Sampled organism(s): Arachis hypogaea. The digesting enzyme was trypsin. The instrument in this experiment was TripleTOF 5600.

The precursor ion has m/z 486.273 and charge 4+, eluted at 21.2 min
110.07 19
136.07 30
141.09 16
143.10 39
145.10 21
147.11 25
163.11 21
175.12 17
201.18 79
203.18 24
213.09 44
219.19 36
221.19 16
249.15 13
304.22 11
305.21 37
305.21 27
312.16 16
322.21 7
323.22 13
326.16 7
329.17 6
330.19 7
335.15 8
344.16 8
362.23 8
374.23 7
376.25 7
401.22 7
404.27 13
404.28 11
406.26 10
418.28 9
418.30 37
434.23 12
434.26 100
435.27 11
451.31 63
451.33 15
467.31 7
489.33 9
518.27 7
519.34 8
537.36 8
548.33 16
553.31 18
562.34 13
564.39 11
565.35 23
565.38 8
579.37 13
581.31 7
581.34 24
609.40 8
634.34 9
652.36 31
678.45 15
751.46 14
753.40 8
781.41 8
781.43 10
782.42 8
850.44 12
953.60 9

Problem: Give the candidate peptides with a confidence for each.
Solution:
1. (+304.21)-EFAESLAPDVQK(+304.21) [0.99]

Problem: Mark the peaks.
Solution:
451.31: y1
579.37: y2
678.45: y3
581.34: y8^2
434.26: b1
652.36: b3
781.41: b4
562.34: y2-NH3
850.44: b5-H2O
406.26: a1
312.16: PDV internal

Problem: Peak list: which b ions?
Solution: b1, b3 and b4.

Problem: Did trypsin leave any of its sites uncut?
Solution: None present.

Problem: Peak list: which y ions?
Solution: y1, y2, y3 and y8.

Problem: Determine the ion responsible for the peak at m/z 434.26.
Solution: m/z 434.26 is b1: the first residue (E), charge 1+.